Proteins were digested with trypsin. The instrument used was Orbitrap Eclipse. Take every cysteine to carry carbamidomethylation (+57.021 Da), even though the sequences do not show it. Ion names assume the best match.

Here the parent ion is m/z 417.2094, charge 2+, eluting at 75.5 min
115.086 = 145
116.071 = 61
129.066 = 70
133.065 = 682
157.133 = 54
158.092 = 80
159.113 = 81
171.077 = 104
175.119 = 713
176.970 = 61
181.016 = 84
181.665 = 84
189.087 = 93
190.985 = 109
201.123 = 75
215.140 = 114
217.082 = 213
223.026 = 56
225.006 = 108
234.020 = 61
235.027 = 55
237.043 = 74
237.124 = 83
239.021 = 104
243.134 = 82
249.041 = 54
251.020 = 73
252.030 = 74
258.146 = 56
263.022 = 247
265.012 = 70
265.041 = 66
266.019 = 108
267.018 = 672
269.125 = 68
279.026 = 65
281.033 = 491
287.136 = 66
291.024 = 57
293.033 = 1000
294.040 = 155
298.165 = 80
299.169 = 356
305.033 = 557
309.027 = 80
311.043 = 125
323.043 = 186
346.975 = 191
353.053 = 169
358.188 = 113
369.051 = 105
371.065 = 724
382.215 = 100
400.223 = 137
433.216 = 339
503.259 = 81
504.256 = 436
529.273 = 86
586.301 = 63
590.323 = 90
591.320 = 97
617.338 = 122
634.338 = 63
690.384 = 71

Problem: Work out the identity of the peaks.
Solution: 158.092 = y1-NH3; 175.119 = y1; 189.087 = a2; 217.082 = b2; 358.188 = y4-H2O; 433.216 = y5; 504.256 = y6; 617.338 = y7

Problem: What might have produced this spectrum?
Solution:
- TDLAGGSGR 98%

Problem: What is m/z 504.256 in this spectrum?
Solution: Ion y6 is the peak at m/z 504.256: the last 6 residues (AGGSGR), charge 1+.

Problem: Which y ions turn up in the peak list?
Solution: y1, y5, y6 and y7.

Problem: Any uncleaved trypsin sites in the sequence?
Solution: None.